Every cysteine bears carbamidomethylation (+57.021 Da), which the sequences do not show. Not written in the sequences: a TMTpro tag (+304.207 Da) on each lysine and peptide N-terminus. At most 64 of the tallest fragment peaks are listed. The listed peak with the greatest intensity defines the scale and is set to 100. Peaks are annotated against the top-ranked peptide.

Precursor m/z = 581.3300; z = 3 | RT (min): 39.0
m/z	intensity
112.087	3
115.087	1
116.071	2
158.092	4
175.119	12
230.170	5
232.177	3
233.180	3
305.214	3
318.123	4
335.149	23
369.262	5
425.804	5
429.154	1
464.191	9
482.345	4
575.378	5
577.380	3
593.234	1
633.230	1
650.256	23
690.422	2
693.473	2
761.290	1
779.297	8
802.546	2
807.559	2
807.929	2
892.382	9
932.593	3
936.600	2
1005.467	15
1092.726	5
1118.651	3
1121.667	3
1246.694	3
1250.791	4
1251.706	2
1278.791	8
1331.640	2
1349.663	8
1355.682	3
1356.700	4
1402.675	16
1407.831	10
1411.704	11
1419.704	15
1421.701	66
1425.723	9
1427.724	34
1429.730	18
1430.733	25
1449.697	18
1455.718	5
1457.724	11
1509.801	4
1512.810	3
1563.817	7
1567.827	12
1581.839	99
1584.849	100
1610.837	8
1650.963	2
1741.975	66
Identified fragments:
ion	m/z
y(1)	175.12
y(2)	335.15
y(3)	464.19
y(4)	593.23
y(5)	650.26
y(6)	779.30
y(7)	892.38
y(8)	1005.47
b(1) 2+	369.26
b(2) 2+	425.80
b(3) 2+	482.35
b(4)	1092.73
b(5) 2+	575.38
b(6)	1278.79
b(7)	1407.83
y(1)-NH3	158.09
y(2)-NH3	318.12
y(5)-NH3	633.23
y(6)-H2O	761.29
a(6)	1250.79
precursor	1741.98
immonium R-NH3	112.09
tag ion	305.21
Call: KLLEGEECR
Estimated probability: 99%
Chemical formula: C62[13C]14H130N16[15N]4O23S
Calculated mass: 1740.9690 Da
Precursor error: -0.4 ppm
Explained intensity: 30%
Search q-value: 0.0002
Order taken from the database: none

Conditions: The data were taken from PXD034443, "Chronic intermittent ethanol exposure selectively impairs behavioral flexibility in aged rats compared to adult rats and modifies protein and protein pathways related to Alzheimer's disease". The specimen is from Rattus norvegicus. Sample details: material: hippocampus; time: aged (70 weeks old at start); tmt mix: ethanol gavage and water gavage rats; fraction: 4. The proteins underwent trypsin digestion. For these measurements the instrument was Q Exactive HF.